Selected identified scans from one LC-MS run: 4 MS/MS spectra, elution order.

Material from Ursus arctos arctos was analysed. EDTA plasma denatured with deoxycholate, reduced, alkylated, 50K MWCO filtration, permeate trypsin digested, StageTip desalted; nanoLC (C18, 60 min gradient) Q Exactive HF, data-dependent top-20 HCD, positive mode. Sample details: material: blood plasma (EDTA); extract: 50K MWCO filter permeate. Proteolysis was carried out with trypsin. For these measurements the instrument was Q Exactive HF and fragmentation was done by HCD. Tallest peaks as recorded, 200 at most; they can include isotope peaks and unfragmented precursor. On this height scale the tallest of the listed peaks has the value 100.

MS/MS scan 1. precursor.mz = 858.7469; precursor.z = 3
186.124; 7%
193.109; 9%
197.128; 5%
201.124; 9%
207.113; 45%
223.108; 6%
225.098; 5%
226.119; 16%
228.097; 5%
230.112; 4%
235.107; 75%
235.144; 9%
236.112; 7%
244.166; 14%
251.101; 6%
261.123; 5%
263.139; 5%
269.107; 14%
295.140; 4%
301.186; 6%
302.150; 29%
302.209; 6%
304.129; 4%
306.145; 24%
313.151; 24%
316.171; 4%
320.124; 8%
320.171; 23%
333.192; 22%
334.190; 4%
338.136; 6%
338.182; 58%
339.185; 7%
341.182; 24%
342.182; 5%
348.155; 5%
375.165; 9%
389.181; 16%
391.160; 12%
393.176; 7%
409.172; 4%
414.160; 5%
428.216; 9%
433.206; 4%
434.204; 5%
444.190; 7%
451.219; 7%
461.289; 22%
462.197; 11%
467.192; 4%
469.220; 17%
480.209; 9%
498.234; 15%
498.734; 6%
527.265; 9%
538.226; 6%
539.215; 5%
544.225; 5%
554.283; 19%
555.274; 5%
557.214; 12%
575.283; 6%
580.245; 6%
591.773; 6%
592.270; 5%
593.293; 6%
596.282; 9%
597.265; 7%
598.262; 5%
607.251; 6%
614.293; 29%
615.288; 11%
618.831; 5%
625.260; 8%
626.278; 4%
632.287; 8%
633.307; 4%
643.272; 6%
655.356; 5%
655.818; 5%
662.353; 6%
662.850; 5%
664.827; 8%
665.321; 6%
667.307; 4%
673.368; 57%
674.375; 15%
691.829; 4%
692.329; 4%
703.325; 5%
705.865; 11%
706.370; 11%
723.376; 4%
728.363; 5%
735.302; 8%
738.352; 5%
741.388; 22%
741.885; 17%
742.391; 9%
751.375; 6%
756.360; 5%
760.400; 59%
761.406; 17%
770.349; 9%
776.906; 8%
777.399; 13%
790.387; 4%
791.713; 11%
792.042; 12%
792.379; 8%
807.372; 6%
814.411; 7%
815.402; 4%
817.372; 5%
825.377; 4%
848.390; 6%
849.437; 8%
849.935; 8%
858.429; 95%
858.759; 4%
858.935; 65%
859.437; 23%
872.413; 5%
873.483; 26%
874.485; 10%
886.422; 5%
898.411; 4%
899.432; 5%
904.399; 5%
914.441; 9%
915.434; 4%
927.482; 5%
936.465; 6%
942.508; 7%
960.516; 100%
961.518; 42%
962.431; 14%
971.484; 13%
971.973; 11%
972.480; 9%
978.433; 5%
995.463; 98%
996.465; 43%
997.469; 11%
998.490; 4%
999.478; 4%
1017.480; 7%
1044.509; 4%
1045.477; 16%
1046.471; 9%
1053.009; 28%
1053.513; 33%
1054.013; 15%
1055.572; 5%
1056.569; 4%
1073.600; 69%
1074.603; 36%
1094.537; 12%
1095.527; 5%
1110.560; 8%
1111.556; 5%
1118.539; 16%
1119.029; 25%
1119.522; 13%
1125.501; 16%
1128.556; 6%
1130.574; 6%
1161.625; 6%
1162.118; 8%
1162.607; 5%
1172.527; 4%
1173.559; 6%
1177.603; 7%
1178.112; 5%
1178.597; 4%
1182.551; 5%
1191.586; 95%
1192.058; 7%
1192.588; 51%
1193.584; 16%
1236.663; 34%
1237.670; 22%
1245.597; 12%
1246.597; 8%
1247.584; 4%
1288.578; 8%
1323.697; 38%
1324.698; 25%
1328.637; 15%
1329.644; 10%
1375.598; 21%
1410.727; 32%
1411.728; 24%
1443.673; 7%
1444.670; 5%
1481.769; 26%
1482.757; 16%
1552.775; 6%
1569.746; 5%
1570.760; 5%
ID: SLHMYANSLLDHPVPQTDMTFR isolated at M+1
Conf.: very strong
Not ruled out: none
Modified residues: none
Order not fixed by the main ion series: S1-L2, T17-D18, M19-R22
Ion assignments: 201.124 = b2, 320.171 = b3-H2O, 334.190 = int HPV, 338.182 = b3, 339.185 = b3 isotope, 444.190 = b8-NH3++, 451.219 = b4-H2O, 469.220 = b4, 498.234 = y8++, 498.734 = y8++ isotope, 554.283 = y4, 614.293 = b11-H2O++, 632.287 = b5, 655.818 = y11-H2O++, 664.827 = y11++, 691.829 = b12++, 692.329 = b12++ isotope, 703.325 = b6, 770.349 = y6, 791.713 = y20+++, 792.042 = y20+++ isotope, 792.379 = y20+++ 2nd isotope, 817.372 = b7, 898.411 = y7, 904.399 = b8, 971.484 = y17++, 978.433 = y8-NH3, 995.463 = y8, 996.465 = y8 isotope, 997.469 = y8 2nd isotope, 999.478 = b9-H2O, 1017.480 = b9, 1044.509 = y18-NH3++, 1053.009 = y18++, 1053.513 = y18++ isotope, 1054.013 = y18++ 2nd isotope, 1094.537 = y9, 1118.539 = y19++, 1130.574 = b10, 1173.559 = y10-H2O, 1191.586 = y10, 1192.588 = y10 isotope, 1193.584 = y10 2nd isotope, 1245.597 = b11, 1246.597 = b11 isotope, 1328.637 = y11, 1329.644 = y11 isotope, 1443.673 = y12, 1444.670 = y12 isotope

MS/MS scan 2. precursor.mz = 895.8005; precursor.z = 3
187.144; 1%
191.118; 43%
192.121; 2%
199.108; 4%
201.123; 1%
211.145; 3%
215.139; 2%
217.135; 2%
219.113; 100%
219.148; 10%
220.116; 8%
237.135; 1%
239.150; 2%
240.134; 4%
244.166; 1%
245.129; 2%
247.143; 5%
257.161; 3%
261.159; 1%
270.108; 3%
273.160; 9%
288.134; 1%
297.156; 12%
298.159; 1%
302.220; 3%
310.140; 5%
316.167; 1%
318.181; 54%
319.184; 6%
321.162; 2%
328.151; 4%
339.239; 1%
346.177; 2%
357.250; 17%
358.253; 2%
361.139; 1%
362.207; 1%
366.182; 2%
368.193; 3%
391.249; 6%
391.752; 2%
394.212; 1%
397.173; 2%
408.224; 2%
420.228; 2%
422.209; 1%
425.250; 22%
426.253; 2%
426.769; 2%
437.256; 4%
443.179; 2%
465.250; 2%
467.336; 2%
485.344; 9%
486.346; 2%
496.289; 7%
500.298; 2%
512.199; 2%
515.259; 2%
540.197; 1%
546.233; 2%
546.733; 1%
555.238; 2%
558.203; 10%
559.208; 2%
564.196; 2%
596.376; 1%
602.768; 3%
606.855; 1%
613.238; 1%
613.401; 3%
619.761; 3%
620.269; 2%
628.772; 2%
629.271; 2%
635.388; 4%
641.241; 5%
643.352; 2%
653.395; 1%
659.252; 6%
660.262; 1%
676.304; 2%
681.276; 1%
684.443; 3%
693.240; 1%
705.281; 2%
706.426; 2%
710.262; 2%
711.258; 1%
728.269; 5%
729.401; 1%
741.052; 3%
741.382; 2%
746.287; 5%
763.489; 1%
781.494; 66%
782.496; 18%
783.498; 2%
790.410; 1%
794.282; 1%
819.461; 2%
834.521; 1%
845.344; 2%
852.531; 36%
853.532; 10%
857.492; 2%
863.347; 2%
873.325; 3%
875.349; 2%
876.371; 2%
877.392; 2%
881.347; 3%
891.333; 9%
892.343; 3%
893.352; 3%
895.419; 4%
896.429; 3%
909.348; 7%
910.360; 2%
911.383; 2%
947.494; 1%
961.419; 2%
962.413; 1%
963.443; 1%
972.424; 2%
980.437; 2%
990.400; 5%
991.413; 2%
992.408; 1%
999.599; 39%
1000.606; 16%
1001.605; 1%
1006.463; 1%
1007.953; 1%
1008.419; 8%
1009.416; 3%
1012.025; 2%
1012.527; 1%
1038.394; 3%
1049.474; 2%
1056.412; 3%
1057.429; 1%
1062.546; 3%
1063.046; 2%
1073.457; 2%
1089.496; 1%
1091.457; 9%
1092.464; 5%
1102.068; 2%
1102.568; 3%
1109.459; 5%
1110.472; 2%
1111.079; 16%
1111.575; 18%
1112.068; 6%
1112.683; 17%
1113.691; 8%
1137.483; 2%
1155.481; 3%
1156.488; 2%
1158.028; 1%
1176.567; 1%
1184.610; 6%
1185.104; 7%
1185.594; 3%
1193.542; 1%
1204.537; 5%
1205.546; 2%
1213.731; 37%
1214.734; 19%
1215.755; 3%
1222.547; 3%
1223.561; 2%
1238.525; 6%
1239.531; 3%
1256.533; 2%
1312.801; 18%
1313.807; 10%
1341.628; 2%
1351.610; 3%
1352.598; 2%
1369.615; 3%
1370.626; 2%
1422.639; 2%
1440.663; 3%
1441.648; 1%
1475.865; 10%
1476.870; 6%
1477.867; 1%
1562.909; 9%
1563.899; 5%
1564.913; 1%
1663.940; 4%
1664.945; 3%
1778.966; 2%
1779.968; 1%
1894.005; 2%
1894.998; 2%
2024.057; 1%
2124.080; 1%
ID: AFVFPTES(+27.99)DTSYVTLFAPAQKPLK
Conf.: strong
Not ruled out: none
Modified residues: formylation on S8
Order not fixed by the main ion series: A1-F2, P22-K24
Ion assignments: 187.144 = int TL-CO, 191.118 = a2, 192.121 = a2 isotope, 199.108 = int PT, 201.123 = int VT, 211.145 = int PL, 215.139 = int TL, 217.135 = int FP-CO, 219.113 = b2, 219.148 = int FV-CO, 220.116 = b2 isotope, 240.134 = int APA, 245.129 = int FP, 247.143 = int FV, 257.161 = int QK, 261.159 = int LF, 297.156 = int PAQ, 298.159 = int PAQ isotope, 310.140 = int PTE-H2O, 316.167 = int FAP, 318.181 = b3, 319.184 = b3 isotope, 328.151 = int PTE, 339.239 = y3-H2O, 346.177 = int FPT, 357.250 = y3, 358.253 = y3 isotope, 362.207 = int TLF, 368.193 = int APAQ, 391.249 = y7++, 391.752 = y7++ isotope, 394.212 = int FVF, 425.250 = int PAQK, 426.253 = int PAQK isotope, 426.769 = y8++, 437.256 = a4, 443.179 = int PTES(+27.99), 465.250 = b4, 467.336 = y4-H2O, 485.344 = y4, 486.346 = y4 isotope, 500.298 = y9++, 558.203 = int PTES(+27.99)D, 559.208 = int PTES(+27.99)D isotope, 596.376 = y5-NH3, 613.401 = y5, 635.388 = int PAQKPL, 659.252 = int PTES(+27.99)DT, 684.443 = y6, 781.494 = y7, 782.496 = y7 isotope, 783.498 = y7 2nd isotope, 852.531 = y8, 853.532 = y8 isotope, 947.494 = y17++, 999.599 = y9, 1000.606 = y9 isotope, 1001.605 = y9 2nd isotope, 1012.025 = y18++, 1012.527 = y18++ isotope, 1062.546 = y19++, 1063.046 = y19++ isotope, 1102.068 = y20-H2O++, 1102.568 = y20-NH3++, 1111.079 = y20++, 1111.575 = y20++ isotope, 1112.068 = y20++ 2nd isotope, 1112.683 = y10, 1113.691 = y10 isotope, 1184.610 = y21++, 1185.104 = y21++ isotope, 1213.731 = y11, 1214.734 = y11 isotope, 1312.801 = y12, 1313.807 = y12 isotope, 1475.865 = y13, 1476.870 = y13 isotope, 1477.867 = y13 2nd isotope, 1562.909 = y14, 1563.899 = y14 isotope, 1564.913 = y14 2nd isotope, 1663.940 = y15, 1664.945 = y15 isotope, 1778.966 = y16, 1779.968 = y16 isotope, 1894.005 = y17, 1894.998 = y17 isotope, 2124.080 = y19

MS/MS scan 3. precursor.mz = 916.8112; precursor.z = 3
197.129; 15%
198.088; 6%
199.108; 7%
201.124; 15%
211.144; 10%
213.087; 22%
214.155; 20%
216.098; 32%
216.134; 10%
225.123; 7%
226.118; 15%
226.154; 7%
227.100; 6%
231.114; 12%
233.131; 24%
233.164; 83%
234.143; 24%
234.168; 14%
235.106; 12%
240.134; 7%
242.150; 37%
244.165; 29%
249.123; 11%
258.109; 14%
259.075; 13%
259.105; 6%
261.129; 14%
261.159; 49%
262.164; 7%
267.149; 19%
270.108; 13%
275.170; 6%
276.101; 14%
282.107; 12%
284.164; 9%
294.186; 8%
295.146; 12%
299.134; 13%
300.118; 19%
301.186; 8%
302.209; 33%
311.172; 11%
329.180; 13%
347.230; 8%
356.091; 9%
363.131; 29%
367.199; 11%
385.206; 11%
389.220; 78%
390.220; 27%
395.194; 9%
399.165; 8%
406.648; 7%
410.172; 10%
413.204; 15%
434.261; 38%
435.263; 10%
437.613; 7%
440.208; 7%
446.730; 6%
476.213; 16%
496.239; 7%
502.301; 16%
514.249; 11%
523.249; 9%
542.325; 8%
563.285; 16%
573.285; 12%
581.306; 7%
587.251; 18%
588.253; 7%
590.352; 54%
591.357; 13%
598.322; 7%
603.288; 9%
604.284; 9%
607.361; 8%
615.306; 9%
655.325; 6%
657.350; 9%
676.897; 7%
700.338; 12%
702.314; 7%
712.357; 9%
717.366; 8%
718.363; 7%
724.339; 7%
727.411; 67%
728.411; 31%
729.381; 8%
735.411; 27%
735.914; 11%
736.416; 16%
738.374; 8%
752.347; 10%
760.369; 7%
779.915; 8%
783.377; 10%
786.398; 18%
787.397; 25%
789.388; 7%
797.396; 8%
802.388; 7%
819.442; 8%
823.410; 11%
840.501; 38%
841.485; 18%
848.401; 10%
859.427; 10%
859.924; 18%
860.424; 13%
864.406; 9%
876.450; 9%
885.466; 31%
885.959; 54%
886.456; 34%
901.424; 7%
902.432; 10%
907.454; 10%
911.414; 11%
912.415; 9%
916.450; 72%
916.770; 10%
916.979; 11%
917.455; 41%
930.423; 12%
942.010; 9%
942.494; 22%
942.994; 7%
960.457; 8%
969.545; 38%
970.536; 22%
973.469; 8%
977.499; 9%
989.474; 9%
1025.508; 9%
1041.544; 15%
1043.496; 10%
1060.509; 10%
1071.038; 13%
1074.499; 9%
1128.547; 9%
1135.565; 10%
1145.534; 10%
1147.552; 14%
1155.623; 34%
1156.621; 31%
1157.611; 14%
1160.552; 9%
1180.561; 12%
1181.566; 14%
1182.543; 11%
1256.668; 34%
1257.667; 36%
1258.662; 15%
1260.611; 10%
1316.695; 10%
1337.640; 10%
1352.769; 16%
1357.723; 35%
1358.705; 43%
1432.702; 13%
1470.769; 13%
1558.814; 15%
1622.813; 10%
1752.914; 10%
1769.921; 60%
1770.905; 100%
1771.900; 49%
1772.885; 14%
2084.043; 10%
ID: FLQLSQM(+15.99)LPDSLTTWEIHGVSLSK isolated at M+2
Conf.: very strong
Not ruled out: none
Modified residues: oxidation on M7
Order not fixed by the main ion series: F1-L2, S5-M7, P9-S11, G19-V20, S23-K24
Ion assignments: 216.134 = y2-H2O, 233.164 = a2, 234.143 = y2, 234.168 = a2 isotope, 261.159 = b2, 262.164 = b2 isotope, 282.107 = int PDS-H2O, 300.118 = int PDS, 311.172 = int QLS-H2O, 329.180 = int QLS, 347.230 = y3, 389.220 = b3, 390.220 = b3 isotope, 413.204 = int LPDS, 434.261 = y4, 435.263 = y4 isotope, 502.301 = b4, 514.249 = int PDSLT, 590.352 = y6, 591.357 = y6 isotope, 727.411 = y7, 728.411 = y7 isotope, 840.501 = y8, 876.450 = y16-H2O++, 885.466 = y16++, 942.010 = y17++, 969.545 = y9, 977.499 = b8, 1071.038 = y19-NH3++, 1155.623 = y10, 1156.621 = y10 isotope, 1256.668 = y11, 1257.667 = y11 isotope, 1258.662 = y11 2nd isotope, 1357.723 = y12, 1470.769 = y13, 1752.914 = y16-NH3, 1769.921 = y16

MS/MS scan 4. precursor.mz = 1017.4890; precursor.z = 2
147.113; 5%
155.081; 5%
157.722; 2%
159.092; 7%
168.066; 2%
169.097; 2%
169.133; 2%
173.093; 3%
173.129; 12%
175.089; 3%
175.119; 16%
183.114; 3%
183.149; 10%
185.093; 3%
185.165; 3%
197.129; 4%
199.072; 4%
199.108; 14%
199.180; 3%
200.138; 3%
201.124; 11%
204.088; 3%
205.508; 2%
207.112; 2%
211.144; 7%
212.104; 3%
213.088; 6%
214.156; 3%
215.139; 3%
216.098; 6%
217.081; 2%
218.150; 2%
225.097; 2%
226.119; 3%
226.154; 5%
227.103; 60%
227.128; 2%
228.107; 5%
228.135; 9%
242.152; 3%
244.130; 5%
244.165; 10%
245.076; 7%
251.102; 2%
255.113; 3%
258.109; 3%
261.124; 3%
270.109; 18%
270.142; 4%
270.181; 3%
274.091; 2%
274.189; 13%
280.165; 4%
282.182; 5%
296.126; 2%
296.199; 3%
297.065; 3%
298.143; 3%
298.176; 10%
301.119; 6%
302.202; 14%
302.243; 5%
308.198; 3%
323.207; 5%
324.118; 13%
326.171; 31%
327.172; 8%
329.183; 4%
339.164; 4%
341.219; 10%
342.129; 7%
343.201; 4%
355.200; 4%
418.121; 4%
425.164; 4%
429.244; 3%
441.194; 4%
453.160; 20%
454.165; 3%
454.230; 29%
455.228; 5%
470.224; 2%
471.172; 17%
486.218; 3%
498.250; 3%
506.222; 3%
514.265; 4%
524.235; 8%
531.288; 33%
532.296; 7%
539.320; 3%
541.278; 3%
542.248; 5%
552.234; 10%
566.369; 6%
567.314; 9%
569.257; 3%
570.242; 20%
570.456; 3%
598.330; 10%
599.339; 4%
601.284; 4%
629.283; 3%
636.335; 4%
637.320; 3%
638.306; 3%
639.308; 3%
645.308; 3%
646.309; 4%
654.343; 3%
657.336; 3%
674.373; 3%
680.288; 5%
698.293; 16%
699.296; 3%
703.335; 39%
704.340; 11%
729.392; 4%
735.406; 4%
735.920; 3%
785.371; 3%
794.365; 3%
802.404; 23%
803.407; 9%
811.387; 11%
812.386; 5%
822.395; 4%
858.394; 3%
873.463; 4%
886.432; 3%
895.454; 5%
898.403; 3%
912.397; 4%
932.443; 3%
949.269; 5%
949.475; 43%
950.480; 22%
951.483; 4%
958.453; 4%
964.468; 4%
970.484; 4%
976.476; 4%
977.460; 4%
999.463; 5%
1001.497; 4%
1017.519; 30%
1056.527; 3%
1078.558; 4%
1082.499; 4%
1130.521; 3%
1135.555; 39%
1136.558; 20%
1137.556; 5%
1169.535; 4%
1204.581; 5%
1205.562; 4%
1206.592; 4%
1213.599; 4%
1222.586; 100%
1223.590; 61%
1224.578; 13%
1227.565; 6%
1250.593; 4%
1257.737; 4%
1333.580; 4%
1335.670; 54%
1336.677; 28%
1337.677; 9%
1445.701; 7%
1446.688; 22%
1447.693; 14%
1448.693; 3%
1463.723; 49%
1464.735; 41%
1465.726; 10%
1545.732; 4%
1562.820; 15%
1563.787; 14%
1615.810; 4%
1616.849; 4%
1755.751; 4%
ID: EDPQ(+0.98)VQISWFVGDQEVR isolated at M+1
Conf.: strong
Not ruled out: none
Modified residues: deamidation on Q4
Order not fixed by the main ion series: E1-D2, Q14-E15
Ion assignments: 159.092 = imm. W, 173.129 = int IS-CO, 175.119 = y1, 183.114 = int IS-H2O, 185.093 = int DP-CO, 199.108 = int PQ(+0.98)-CO, 200.138 = int VQ-CO, 201.124 = int IS, 213.088 = int DP, 214.156 = int QI-CO, 217.081 = a2, 227.103 = int PQ(+0.98), 228.107 = int PQ(+0.98) isotope, 228.135 = int VQ, 242.152 = int QI, 245.076 = b2, 258.109 = int QE, 274.189 = y2, 324.118 = b3-H2O, 326.171 = int PQ(+0.98)V, 327.172 = int PQ(+0.98)V isotope, 329.183 = int QIS, 341.219 = int VQI, 342.129 = b3, 453.160 = b4-H2O, 454.165 = b4-H2O isotope, 454.230 = int PQ(+0.98)VQ, 471.172 = b4, 514.265 = y4-NH3, 531.288 = y4, 532.296 = y4 isotope, 542.248 = a5, 552.234 = b5-H2O, 567.314 = int PQ(+0.98)VQI, 570.242 = b5, 629.283 = y5-NH3, 646.309 = y5, 654.343 = int PQ(+0.98)VQIS, 680.288 = b6-H2O, 698.293 = b6, 699.296 = b6 isotope, 703.335 = y6, 704.340 = y6 isotope, 785.371 = y7-NH3, 794.365 = b7-NH3, 802.404 = y7, 803.407 = y7 isotope, 811.387 = b7, 812.386 = b7 isotope, 886.432 = y15-NH3++, 932.443 = y8-NH3, 949.475 = y8, 950.480 = y8 isotope, 951.483 = y8 2nd isotope, 1135.555 = y9, 1136.558 = y9 isotope, 1137.556 = y9 2nd isotope, 1204.581 = y10-H2O, 1205.562 = y10-NH3, 1222.586 = y10, 1223.590 = y10 isotope, 1335.670 = y11, 1336.677 = y11 isotope, 1337.677 = y11 2nd isotope, 1445.701 = y12-H2O, 1446.688 = y12-NH3, 1447.693 = y12-NH3 isotope, 1448.693 = y12-NH3 2nd isotope, 1463.723 = y12, 1464.735 = y12 isotope